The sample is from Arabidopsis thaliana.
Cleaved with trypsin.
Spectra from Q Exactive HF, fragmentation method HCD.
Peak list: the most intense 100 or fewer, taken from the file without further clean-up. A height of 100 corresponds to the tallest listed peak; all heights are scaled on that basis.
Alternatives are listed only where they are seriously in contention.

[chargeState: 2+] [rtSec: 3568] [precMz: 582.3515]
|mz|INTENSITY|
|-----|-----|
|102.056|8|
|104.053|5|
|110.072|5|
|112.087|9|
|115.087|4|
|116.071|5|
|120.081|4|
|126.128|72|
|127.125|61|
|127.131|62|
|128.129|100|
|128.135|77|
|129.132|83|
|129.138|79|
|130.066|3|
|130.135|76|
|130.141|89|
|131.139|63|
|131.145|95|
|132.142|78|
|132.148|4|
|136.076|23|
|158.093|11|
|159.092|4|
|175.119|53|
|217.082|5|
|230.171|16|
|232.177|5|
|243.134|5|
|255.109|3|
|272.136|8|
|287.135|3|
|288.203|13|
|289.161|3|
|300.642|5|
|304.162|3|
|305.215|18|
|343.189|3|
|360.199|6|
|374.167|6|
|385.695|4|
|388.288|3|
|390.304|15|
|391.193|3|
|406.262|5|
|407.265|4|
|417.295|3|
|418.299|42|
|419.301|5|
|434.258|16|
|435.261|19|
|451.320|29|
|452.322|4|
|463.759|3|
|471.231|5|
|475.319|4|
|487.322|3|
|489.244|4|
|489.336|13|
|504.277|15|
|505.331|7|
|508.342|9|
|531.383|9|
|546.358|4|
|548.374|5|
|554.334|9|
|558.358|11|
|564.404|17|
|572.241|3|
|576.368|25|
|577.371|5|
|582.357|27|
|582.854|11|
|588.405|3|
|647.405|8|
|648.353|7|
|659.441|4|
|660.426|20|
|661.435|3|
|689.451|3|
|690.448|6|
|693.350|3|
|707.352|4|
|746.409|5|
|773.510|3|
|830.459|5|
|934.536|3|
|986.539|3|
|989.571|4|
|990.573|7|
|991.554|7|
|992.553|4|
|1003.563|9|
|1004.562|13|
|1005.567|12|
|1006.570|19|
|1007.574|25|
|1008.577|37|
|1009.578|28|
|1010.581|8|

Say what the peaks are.
reporter: 128.13
reporter: 131.15
reporter: 130.14
reporter: 129.13
reporter: 129.14
reporter: 132.14
reporter: 128.14
reporter: 130.14
reporter: 126.13
reporter: 131.14
reporter: 127.13
reporter: 127.13
y1+: 175.12
b1+: 418.30
b3+: 660.43
intact tag: 305.22
a1+: 390.30
y4+: 504.28
y1-NH3+: 158.09
immonium R-NH3: 112.09
b2+: 531.38
immonium E: 102.06
y3-NH3+: 374.17
y6+: 746.41
b1+ 13C: 419.30
reporter: 132.15
b4+: 773.51
b3+ 13C: 661.44
y3+: 391.19
y2-NH3+: 287.14
y2+: 304.16

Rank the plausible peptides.
#1 [+304.2071]-LLEISER - 0.95